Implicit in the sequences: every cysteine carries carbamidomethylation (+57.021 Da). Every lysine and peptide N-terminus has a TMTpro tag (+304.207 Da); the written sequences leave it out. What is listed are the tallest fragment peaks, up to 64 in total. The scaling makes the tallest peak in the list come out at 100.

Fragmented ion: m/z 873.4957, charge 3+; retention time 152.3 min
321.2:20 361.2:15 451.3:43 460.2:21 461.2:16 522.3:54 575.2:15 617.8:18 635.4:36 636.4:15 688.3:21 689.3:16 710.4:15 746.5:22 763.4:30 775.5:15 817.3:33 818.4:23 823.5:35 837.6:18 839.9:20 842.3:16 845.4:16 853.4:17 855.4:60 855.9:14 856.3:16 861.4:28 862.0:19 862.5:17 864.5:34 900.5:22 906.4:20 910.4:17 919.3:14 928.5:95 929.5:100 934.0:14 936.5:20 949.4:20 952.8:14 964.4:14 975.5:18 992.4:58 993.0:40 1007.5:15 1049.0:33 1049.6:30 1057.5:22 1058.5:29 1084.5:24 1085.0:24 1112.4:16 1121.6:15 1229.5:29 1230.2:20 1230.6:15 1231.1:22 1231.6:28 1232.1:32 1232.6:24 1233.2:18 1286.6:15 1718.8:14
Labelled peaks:
928.5,b13++
992.4,b14++
522.3,y2+
451.3,y1+
635.4,y3+
823.5,b4+
1049.0,b15++
763.4,y4+
1085.0,b16++
900.5,y5+
746.5,y4-NH3+
936.5,b5+
617.8,b8++
842.3,y12++
1121.6,b7+
1007.5,b6+
710.4,b3+
1718.8,b12+
Peptide candidates:
1. FEELLANLLNEQHQIAK [very strong]
Molecular formula: C106[13C]14H194N26[15N]4O34; Monoisotopic mass: 2617.4725 Da; Precursor error: -2.8 ppm; Share of listed intensity explained: 35%; Residues whose order the peaks leave open: F1-E3, L9-Q12

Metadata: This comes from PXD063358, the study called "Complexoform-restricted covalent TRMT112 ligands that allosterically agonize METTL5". Taxon: Homo sapiens. Ramos cells treated with competitors (50 µM, 3 h) then alkyne probes (10 µM, 1 h); lysate click-conjugated to biotin-azide, streptavidin-enriched, on-bead trypsin digest, TMT labelled, fractionated; C18 nanoLC, Orbitrap MS3-based TMT quantification. Sample conditions: strain: Ramos; material: cells; extract: streptavidin enrichment of probe-labelled proteins (protein-directed ABPP); method: TMT multiplex, MS3, Orbitrap; multiplexed conditions: DMSO or competitors FWG-1A, FWG-1B, FWG-2A, FWG-2B (50 µM, 3 h) followed by alkyne probes FWG-3A, FWG-3B, FWG-4A, FWG-4B (10 µM, 1 h); fraction: 10. Protein digestion was performed with trypsin. The data were collected using CID fragmentation. Fragments were measured at unit resolution, so match them within 0.5 m/z.